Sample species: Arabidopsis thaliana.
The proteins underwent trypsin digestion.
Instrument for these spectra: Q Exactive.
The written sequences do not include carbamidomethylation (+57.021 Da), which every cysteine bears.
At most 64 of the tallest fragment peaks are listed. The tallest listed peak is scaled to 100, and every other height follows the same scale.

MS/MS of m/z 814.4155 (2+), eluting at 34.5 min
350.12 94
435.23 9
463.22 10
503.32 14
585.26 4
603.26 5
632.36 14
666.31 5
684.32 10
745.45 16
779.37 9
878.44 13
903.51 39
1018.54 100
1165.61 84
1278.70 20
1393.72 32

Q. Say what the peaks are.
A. y5 (503.32); y6 (632.36); y7 (745.45); y9 (903.51); y10 (1018.54); y11 (1165.61); y12 (1278.70); y13 (1393.72); b4 (463.22); a4 (435.23)

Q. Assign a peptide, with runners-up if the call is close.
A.
  SFDLFDGTIESVIGK, high, 99%